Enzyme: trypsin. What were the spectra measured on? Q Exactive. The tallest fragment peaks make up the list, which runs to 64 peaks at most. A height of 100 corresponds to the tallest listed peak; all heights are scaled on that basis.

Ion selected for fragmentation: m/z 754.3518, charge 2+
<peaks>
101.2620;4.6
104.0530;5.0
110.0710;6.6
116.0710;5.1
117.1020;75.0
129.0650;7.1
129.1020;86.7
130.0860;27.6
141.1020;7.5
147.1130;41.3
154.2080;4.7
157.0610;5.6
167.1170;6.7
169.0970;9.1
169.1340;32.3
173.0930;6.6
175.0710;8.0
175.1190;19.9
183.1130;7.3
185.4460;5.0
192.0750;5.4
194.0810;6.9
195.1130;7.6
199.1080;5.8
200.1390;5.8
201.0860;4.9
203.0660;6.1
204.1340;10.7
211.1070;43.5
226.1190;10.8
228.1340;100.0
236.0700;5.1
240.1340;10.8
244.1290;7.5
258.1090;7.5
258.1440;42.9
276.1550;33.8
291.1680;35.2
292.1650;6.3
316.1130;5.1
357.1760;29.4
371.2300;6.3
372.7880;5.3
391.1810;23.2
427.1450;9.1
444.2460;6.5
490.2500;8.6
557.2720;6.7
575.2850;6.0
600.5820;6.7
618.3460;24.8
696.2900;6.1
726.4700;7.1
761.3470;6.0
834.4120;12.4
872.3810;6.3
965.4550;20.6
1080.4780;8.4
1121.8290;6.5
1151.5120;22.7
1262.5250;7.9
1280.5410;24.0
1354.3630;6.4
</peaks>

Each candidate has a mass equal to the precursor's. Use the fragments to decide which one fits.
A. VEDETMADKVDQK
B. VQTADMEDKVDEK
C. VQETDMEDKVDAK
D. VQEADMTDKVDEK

Answer: D
Matched fragment ions of the b and y series: 1 for A, 6 for B, 4 for C and 11 for D.

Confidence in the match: 99%
Peak annotations: 147.1130 is y1, 276.1550 is y2, 391.1810 is y3, 490.2500 is y4, 618.3460 is y5, 834.4120 is y7, 965.4550 is y8, 1080.4780 is y9, 1151.5120 is y10, 228.1340 is b2, 357.1760 is b3, 129.1020 is y1-H2O, 130.0860 is y1-NH3, 258.1440 is y2-H2O, 696.2900 is y12-NH3++, 211.1070 is b2-NH3, 200.1390 is a2, 173.0930 is internal-EA-CO, 201.0860 is internal-EA, 244.1290 is internal-DK, 258.1090 is internal-QE, 316.1130 is internal-EAD, 444.2460 is internal-TDKV, 104.0530 is Imm-M